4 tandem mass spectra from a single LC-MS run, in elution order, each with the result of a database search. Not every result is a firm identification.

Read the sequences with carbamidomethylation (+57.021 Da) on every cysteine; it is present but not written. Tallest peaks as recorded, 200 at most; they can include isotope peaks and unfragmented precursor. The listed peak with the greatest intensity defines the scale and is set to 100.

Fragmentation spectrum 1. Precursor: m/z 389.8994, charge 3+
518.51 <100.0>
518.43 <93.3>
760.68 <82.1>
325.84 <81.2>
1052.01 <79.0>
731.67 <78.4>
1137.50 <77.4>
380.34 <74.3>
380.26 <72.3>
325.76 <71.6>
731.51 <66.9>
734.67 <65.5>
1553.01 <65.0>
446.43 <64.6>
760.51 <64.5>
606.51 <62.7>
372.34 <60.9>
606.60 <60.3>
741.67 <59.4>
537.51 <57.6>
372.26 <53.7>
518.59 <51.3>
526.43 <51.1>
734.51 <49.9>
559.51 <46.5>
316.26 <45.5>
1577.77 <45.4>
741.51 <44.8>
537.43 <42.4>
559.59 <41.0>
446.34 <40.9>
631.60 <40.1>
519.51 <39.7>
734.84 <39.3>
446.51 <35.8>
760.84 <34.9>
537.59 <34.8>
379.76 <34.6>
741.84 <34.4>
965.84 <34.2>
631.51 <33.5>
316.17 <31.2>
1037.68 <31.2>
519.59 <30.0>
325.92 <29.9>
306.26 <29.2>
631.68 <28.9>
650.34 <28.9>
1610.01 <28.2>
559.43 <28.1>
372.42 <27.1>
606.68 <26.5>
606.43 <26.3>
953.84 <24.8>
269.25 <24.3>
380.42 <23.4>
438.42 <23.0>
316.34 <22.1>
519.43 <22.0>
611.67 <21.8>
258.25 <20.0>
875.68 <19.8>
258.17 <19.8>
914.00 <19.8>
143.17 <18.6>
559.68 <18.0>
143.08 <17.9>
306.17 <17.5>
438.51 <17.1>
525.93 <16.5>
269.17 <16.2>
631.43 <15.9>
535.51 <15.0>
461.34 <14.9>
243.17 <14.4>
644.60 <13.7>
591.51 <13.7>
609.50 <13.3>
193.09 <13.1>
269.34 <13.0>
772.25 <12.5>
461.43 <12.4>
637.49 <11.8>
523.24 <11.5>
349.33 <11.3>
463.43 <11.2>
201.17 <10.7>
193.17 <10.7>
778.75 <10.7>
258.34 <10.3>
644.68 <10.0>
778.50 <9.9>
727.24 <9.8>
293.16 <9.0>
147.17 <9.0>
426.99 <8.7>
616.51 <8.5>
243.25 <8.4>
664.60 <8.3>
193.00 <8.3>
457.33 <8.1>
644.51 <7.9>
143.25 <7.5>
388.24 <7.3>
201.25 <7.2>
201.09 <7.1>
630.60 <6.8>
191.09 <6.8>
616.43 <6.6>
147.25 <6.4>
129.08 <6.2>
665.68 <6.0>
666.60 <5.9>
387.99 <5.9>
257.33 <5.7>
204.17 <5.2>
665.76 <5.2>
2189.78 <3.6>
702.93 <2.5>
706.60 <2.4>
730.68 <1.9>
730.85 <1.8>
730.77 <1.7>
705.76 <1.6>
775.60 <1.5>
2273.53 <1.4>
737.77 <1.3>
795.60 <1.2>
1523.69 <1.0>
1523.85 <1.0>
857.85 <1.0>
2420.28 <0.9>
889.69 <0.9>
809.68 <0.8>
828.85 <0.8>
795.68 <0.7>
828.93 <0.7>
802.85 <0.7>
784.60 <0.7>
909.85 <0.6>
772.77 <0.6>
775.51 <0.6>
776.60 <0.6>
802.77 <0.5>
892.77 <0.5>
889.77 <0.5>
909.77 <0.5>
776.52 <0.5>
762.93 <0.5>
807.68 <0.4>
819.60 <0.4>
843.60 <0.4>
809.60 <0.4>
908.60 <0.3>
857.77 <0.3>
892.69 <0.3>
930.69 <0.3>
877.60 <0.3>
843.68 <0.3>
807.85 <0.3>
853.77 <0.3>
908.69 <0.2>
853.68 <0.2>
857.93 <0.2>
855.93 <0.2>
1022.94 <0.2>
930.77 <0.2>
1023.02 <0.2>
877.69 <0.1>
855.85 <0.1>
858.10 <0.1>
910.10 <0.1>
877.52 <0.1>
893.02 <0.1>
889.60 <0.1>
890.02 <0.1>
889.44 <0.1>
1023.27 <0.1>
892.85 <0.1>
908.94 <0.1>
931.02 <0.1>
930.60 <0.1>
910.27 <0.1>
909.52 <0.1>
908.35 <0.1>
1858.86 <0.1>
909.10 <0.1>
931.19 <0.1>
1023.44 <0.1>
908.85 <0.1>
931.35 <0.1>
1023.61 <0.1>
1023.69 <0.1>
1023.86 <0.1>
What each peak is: 147.17 is y1 | 204.17 is y2 | 461.34 is y4 | 518.51 is y5 | 631.60 is y6 | 316.26 is y6^2 | 438.42 is b4 | 537.51 is b5 | 269.25 is b5^2 | 325.84 is b6^2
Putative peptide: RPAIVLGQEGK, 45%
Neutral mass: 1166.676 Da

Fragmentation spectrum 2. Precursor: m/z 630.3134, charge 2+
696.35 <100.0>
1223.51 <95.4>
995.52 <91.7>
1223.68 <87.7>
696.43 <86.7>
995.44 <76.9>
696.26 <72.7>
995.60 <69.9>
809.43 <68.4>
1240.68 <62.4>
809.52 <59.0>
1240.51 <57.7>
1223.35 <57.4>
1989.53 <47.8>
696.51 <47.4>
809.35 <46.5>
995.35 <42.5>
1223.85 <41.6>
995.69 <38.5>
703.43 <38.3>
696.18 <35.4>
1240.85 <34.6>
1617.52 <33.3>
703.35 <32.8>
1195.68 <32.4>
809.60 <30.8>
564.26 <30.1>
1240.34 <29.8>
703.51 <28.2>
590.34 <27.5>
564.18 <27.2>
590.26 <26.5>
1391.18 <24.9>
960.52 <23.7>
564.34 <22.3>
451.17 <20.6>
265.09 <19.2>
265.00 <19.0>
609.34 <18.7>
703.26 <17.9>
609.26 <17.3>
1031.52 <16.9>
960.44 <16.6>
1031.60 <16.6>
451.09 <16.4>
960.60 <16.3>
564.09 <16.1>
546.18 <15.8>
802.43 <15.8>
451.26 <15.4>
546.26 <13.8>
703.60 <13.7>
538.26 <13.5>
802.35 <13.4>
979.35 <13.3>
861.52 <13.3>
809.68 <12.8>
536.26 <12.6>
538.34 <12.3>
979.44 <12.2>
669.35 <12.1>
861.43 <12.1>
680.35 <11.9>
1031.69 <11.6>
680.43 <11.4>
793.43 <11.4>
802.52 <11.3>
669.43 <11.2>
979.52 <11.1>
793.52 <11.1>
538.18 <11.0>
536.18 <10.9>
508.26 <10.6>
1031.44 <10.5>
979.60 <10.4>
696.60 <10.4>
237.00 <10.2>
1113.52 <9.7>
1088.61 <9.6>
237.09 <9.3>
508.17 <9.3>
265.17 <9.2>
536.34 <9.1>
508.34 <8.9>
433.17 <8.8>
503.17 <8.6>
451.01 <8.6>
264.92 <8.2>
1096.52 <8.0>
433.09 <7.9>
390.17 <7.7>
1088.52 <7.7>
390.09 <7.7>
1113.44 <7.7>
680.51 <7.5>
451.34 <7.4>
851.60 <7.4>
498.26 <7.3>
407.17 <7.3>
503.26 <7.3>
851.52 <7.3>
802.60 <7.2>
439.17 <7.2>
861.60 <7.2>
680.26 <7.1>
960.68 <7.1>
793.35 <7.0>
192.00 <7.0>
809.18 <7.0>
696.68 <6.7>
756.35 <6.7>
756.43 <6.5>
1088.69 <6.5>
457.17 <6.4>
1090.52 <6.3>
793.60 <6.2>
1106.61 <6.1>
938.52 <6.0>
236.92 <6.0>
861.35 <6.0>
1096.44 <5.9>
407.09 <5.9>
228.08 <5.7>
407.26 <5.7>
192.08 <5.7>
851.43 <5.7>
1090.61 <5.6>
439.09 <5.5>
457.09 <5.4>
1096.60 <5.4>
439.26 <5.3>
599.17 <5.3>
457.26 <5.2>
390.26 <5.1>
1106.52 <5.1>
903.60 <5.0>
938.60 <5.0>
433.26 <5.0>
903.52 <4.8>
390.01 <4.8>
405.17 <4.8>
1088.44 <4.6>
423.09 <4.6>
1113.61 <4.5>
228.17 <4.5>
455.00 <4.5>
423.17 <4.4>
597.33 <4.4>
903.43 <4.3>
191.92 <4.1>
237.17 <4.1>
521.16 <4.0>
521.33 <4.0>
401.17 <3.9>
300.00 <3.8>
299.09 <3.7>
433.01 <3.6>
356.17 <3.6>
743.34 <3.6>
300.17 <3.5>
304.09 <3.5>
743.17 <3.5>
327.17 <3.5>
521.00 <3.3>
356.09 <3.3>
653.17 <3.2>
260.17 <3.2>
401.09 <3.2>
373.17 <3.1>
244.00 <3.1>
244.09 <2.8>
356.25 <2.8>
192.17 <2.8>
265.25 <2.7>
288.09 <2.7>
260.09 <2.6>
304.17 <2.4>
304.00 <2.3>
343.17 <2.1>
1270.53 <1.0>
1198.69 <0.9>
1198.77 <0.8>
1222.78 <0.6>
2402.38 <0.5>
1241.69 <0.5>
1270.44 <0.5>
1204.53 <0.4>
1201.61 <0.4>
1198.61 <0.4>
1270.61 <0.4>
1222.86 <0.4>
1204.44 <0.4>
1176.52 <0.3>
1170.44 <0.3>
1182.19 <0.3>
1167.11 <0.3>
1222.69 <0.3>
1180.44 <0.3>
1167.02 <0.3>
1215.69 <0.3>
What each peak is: 260.17 is y2 | 407.17 is y3 | 508.26 is y4 | 609.34 is y5 | 696.35 is y6 | 809.43 is y7 | 405.17 is y7^2 | 938.52 is y8 | 995.52 is y9 | 498.26 is y9^2 | 1096.52 is y10 | 265.09 is b2 | 451.17 is b4 | 564.26 is b5 | 1113.52 is b10 | 390.17 is y3-17 | 304.09 is b3-18 | 433.17 is b4-18 | 546.18 is b5-18 | 237.00 is a2 | 423.09 is a4 | 536.26 is a5
Putative peptide: YTGEISTTM[Oxidation]LK, 90%
Molecular formula: C54H90N12O20S | Precursor error: +0.6 ppm | Bond coverage: 10 of 10 | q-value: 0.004 | Source protein: Triosephosphate isomerase (tpiA, Q6MSF2) | Neutral mass: 1258.612 Da | Cleavage: one end was not made by the enzyme

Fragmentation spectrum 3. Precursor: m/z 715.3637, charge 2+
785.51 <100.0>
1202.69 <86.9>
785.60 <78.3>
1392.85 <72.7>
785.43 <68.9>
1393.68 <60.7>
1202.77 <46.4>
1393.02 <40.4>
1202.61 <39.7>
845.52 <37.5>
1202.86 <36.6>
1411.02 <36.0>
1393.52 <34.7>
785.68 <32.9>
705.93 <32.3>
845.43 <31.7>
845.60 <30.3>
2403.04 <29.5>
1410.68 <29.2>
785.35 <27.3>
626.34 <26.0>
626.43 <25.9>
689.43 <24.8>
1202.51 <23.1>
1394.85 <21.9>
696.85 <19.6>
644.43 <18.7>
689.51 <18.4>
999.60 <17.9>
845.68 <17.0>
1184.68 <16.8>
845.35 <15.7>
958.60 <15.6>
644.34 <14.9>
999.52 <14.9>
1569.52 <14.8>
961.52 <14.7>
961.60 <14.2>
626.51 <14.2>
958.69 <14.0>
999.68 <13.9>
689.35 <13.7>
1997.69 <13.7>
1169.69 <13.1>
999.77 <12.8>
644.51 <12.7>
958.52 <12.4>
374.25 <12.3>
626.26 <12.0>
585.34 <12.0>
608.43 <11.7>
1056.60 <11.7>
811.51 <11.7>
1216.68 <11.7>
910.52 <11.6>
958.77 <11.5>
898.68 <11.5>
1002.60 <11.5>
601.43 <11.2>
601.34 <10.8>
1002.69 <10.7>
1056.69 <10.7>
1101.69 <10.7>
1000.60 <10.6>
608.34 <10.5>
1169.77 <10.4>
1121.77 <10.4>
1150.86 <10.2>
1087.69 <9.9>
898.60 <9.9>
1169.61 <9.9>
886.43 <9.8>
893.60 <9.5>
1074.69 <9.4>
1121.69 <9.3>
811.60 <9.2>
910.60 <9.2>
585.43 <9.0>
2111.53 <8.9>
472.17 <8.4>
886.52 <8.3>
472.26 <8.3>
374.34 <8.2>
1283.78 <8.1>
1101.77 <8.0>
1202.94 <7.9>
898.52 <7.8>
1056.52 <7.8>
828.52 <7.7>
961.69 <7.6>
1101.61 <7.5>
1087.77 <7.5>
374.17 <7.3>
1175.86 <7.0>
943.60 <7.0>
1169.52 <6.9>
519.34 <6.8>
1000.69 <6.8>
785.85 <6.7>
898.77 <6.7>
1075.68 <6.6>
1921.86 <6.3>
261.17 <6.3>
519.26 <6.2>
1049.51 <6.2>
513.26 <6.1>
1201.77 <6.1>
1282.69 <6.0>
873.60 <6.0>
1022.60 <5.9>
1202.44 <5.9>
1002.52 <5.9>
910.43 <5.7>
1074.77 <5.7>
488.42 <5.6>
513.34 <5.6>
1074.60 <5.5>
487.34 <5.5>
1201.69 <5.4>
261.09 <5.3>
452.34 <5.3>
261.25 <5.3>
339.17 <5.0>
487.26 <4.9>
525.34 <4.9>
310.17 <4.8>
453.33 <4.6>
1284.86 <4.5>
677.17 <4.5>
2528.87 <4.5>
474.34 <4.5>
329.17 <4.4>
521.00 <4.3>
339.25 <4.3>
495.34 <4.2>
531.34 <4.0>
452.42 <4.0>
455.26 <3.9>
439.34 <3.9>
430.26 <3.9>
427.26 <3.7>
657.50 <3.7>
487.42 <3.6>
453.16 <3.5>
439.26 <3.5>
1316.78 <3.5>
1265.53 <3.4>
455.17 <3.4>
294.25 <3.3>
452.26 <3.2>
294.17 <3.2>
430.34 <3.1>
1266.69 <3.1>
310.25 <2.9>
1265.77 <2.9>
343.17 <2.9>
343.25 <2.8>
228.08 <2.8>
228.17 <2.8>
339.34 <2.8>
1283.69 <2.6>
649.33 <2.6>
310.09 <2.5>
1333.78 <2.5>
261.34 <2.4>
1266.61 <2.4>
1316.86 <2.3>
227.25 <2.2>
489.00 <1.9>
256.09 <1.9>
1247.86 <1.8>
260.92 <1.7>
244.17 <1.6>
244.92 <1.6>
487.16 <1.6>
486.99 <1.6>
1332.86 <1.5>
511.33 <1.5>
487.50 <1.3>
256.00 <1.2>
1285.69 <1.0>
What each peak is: 261.17 is y2 | 374.25 is y3 | 487.34 is y4 | 845.52 is y7 | 958.60 is y8 | 1087.69 is y9 | 1202.69 is y10 | 1316.78 is y11 | 228.08 is b2 | 343.17 is b3 | 472.17 is b4 | 585.34 is b5 | 943.60 is b8 | 1056.60 is b9 | 1169.69 is b10 | 1283.78 is b11 | 244.17 is y2-17 | 1184.68 is y10-18 | 455.26 is b4-17 | 811.51 is b7-17 | 1265.77 is b11-18 | 705.93 is precursor-18^2 | 1284.86 is b11 isotope
Putative peptide: INDEIDQDLINK, 90%
Molecular formula: C60H100N16O24 | Precursor error: +2.2 ppm | Bond coverage: 9 of 11 | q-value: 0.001 | Source protein: DNA polymerase III subunit gamma/tau (dnaX, A0AAE2JTU2) | Neutral mass: 1428.713 Da | Cleavage: one end was not made by the enzyme

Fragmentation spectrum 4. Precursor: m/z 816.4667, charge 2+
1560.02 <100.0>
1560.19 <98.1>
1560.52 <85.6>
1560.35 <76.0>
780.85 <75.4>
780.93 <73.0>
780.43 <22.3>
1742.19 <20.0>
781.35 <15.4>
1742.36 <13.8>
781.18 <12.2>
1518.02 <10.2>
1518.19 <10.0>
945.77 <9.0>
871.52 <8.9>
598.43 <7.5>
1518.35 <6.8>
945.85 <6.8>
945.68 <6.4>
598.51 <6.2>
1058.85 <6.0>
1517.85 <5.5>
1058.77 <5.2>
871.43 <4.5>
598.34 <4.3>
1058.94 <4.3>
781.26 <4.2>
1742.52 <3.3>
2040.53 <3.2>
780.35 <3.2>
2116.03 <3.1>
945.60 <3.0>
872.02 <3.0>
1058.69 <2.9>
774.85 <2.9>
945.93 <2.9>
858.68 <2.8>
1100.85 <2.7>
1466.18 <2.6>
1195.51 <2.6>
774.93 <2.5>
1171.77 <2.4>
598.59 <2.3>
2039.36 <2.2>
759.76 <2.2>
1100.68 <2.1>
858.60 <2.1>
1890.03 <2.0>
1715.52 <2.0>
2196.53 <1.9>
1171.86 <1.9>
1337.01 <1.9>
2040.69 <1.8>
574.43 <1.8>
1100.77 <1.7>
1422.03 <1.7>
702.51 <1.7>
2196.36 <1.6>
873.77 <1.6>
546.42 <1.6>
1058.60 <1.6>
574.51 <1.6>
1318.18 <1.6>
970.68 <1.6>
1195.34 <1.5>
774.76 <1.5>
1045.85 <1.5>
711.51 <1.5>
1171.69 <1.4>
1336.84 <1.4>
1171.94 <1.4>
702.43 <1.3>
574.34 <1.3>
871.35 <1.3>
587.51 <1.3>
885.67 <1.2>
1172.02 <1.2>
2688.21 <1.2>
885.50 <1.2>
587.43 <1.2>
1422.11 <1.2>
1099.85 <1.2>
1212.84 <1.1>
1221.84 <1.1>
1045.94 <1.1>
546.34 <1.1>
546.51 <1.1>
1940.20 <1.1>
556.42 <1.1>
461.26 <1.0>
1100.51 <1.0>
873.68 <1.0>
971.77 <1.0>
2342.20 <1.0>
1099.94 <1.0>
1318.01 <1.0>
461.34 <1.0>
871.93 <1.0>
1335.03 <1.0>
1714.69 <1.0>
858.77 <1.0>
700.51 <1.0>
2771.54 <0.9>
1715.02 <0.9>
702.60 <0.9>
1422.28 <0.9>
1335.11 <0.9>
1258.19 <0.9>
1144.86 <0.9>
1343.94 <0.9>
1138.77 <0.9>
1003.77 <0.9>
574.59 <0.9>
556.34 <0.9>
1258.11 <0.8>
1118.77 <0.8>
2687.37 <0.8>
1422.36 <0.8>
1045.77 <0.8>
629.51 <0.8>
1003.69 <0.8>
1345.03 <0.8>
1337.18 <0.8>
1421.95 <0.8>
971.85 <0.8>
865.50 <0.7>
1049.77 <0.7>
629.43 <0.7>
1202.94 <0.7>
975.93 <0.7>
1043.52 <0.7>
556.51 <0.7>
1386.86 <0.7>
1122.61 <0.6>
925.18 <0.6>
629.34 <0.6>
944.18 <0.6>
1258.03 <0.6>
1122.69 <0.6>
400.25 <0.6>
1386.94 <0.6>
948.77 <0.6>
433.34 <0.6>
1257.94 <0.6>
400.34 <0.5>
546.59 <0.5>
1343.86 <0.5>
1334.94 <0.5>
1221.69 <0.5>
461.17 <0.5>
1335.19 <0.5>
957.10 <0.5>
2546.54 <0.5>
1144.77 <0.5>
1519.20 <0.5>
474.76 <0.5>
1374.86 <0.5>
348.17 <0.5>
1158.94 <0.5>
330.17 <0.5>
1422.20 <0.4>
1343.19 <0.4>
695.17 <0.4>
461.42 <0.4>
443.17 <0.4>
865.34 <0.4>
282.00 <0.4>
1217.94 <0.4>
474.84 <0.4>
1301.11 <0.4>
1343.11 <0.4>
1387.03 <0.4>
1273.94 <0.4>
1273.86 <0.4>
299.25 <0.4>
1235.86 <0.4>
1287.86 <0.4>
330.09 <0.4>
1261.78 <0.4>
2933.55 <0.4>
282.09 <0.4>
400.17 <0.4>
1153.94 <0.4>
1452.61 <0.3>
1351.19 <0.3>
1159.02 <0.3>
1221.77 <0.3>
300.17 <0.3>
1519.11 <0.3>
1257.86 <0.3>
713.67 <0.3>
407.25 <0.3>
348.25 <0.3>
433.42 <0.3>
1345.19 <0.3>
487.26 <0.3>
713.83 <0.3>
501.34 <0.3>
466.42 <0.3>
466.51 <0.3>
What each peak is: 759.76 is y7 | 858.68 is y8 | 945.77 is y9 | 1058.85 is y10 | 1171.77 is y11 | 774.85 is b7
Putative peptide: IPSYLLSVGDLVEVK, 55%
Neutral mass: 1630.919 Da

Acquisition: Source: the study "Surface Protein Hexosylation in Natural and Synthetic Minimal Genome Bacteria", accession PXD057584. The study's record names Mycoplasmoides genitalium G37 and Mycoplasma mycoides subsp. capri str. GM12. The study tests whether the surface protein hexosylation system, which uses hexoses cleaved from exogenous oligosaccharides, is conserved in minimal-genome mycoplasmas, including the synthetic minimal bacterium JCVI-Syn3A. Membrane-enriched proteins were digested and analysed by LC-MS/MS to find hexosylated peptides and sites. Stationary-phase cells grown in SP4 with maltose, PBS-washed, osmotically lysed, membranes pelleted at 36,000 x g; Rapigest, reduction/alkylation, trypsin/Lys-C digest, C18 cleanup; nanoLC C18 on Orbitrap Velos Pro, top-18 CID DDA. Protease for the digest: trypsin. Instrument: LTQ Orbitrap Velos Pro. Expect fragment mass errors of up to 0.5 m/z.